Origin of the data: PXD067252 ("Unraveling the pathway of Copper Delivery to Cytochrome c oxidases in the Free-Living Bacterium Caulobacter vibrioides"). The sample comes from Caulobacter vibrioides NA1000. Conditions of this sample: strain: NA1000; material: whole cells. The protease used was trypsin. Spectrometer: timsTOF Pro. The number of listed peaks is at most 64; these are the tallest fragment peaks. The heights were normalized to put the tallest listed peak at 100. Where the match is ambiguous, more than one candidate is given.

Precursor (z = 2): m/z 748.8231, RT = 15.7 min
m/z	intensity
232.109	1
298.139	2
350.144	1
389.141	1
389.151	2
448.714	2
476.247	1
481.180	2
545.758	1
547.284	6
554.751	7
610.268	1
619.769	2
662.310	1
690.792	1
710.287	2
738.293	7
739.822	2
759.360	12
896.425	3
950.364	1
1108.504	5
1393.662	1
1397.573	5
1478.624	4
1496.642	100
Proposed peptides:
#1 VC[Carbamidomethyl]EPDHPDAETAR, 0.99
Mods: carbamidomethylation on C2 | Chemical formula: C60H93N19O24S | Mass error: -3.0 ppm | Explained intensity: 91% | Source protein: Ribosomal large subunit pseudouridine synthase C (CCNA_01343, A0A0H3C7P0) | Location: 150-162 | Species: Caulobacter vibrioides | Measured neutral mass: 1495.632 Da
Fragment matches: 232.109 (a2), 350.144 (int(PDH)), 389.151 (b3), 448.714 (y8++), 476.247 (y4), 545.758 (y10-H2O++), 547.284 (y5), 554.751 (y10++), 610.268 (y11-H2O++), 662.310 (y6), 738.293 (b6), 739.822 (parent-H2O++), 759.360 (y7), 896.425 (y8), 950.364 (b8), 1108.504 (y10), 1397.573 (y12), 1496.642 (parent)